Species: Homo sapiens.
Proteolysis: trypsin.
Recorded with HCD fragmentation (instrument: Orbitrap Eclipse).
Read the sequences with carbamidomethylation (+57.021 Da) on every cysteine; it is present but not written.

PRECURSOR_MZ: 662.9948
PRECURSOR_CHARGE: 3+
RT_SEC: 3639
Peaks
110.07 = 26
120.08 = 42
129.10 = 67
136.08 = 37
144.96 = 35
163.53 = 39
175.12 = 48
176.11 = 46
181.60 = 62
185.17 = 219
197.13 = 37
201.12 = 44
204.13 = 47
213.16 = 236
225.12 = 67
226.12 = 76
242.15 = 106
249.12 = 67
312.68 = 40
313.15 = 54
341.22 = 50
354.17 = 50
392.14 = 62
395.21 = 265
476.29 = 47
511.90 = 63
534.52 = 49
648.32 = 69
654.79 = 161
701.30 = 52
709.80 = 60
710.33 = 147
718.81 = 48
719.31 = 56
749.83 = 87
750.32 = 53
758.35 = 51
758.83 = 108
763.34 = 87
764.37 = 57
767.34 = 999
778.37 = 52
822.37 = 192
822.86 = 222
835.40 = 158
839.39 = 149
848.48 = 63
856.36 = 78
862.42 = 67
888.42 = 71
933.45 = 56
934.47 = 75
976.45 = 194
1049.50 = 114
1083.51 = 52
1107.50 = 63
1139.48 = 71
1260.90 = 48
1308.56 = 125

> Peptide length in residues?
A total of 17 residues.

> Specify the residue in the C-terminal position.
R = arginine.

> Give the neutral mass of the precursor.
Evaluating 3 × (m/z − 1.00728) gives 1985.963 Da.

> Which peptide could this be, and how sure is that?
LVLQPQSNMHETVDGYR
Confidence: high, 99%

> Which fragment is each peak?
175.12 [y1]; 395.21 [y3]; 839.39 [y7]; 976.45 [y8]; 1107.50 [y9]; 1308.56 [y11]; 654.79 [y11++]; 718.81 [y12++]; 767.34 [y13++]; 213.16 [b2]; 822.37 [y7-NH3]; 709.80 [y12-H2O++]; 758.35 [y13-H2O++]; 758.83 [y13-NH3++]; 822.86 [y14-NH3++]; 185.17 [a2]; 201.12 [internal TV]; 226.12 [internal QP]; 242.15 [internal LQ]; 341.22 [internal VLQ]; 110.07 [Imm-H]; 136.08 [Imm-Y]; 719.31 [y12++ isotope]

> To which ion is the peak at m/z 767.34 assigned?
m/z 767.34 is y13++: the last 13 residues (PQSNMHETVDGYR), charge 2+.

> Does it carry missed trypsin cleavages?
No missed cleavages.

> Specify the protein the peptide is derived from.
Exocyst complex component 6 (EXOC6, Q8TAG9), residues 316 to 332.

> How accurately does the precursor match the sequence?
m/z (calc) = 662.9949; error = -0.2 ppm.